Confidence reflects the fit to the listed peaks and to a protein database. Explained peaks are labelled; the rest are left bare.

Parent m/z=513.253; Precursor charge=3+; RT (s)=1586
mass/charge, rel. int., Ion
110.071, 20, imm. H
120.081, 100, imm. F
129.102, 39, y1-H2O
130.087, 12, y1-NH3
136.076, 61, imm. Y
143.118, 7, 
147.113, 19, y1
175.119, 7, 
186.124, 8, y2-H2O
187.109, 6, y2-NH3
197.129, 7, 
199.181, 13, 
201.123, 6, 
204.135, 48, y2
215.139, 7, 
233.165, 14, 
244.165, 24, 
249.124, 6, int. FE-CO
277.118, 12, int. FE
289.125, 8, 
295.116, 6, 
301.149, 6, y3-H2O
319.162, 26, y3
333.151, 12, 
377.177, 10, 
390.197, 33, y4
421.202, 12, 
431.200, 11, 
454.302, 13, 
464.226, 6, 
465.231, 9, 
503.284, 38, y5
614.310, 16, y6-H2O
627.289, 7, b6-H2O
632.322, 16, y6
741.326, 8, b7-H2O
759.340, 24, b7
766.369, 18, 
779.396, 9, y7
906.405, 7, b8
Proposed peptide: YGTHSVNFELADGK
Confidence: 90%
Modified residues: none
Elemental formula: C68H100N18O23
Theoretical neutral mass: 1536.7209 Da
Bonds covered: 7 of 13
Protein match: Lipoprotein (ANACAC_00816, B0MB89)
Measured neutral mass: 1536.737 Da

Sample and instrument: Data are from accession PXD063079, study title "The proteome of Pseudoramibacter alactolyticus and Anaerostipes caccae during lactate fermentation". Species in the dataset: Anaerostipes caccae and Pseudoramibacter alactolyticus. Mid-exponential cell pellets lysed by bead beating in deoxycholate/B-PER, TCA precipitation, reduction/alkylation, trypsin digestion, C18 tip cleanup; label-free nanoLC-MS/MS on Q Exactive, C18, positive mode, Top10 DDA. Sample details: material: cells; time: mid-exponential phase. Protease for the digest: trypsin. Fragmentation by HCD; spectra measured on Q Exactive.